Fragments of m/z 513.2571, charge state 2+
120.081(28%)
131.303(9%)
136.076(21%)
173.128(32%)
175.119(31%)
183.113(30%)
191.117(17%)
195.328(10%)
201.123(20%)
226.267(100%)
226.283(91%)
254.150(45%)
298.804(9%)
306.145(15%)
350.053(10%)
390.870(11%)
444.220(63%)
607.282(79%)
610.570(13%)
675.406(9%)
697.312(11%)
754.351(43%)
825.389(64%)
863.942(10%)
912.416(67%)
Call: LSAFYGPDR
Probability correct: 99%
Other contenders: none
PTMs: none
Share of listed intensity explained: 64%
Backbone bonds with an ion: 6 of 8
From protein: Chlorophyll a-b binding protein, chloroplastic (Lhcb3, Q9ZSJ4)
Species: Chlamydomonas reinhardtii
Neutral mass: 1024.500 Da
Order taken from the database: G6-D8
Marked peaks:
120.081(28%) <imm(F)>
131.303(9%) <?>
136.076(21%) <imm(Y)>
173.128(32%) <a2>
175.119(31%) <y1>
183.113(30%) <b2-H2O>
191.117(17%) <?>
195.328(10%) <?>
201.123(20%) <b2>
226.267(100%) <?>
226.283(91%) <?>
254.150(45%) <b3-H2O>
298.804(9%) <?>
306.145(15%) <internal SAF>
350.053(10%) <?>
390.870(11%) <?>
444.220(63%) <y4>
607.282(79%) <y5>
610.570(13%) <?>
675.406(9%) <?>
697.312(11%) <?>
754.351(43%) <y6>
825.389(64%) <y7>
863.942(10%) <?>
912.416(67%) <y8>

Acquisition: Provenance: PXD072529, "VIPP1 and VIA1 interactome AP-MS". Organisms in this study: Synechocystis sp. PCC 6803 and Chlamydomonas reinhardtii. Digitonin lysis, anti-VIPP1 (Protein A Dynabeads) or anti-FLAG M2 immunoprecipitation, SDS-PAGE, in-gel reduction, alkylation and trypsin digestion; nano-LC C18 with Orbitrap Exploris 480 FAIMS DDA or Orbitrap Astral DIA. Sample conditions: extract: co-immunoprecipitation eluate, in-gel trypsin digest. The digest was prepared with trypsin. Which fragmentation method? HCD.